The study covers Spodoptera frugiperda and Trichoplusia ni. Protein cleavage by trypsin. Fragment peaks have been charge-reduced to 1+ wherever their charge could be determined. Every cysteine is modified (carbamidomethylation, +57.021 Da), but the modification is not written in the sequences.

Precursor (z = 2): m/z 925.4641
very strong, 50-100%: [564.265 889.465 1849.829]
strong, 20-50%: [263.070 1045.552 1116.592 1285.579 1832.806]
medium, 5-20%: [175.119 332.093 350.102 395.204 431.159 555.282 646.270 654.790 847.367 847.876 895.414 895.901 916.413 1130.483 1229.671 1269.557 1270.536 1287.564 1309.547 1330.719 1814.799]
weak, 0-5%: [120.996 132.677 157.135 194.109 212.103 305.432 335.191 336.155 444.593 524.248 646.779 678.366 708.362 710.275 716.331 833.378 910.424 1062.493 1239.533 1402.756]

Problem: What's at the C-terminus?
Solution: Lysine, i.e. K.

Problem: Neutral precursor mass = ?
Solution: First m/z − 1.00728, then × 2: 1848.914 Da.

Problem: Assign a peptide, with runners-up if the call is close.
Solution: M[Oxidation]DSVATLAGVPNTELTSK (confident)

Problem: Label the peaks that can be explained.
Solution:
b2: 263.070
b3-H2O: 332.093
y3: 335.191
b3: 350.102
b4-H2O: 431.159
y6: 678.366
b7-H2O: 716.331
y8: 889.465
y10: 1045.552
y11: 1116.592
y12: 1229.671
y13: 1330.719

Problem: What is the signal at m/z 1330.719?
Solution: The ion y13 gives the peak at m/z 1330.719; it corresponds to the last 13 residues (TLAGVPNTELTSK), charge 1+.

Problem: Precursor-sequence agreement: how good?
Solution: The calculated m/z comes out at 925.4642, for an error of -0.1 ppm.

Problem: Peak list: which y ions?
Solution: y3, y6, y8, y10, y11, y12 and y13.

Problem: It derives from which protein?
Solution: Probable elongation factor 1-delta isoform X1 (LOC113496314, A0A7E5VSF0, Trichoplusia ni), residues 59 to 76.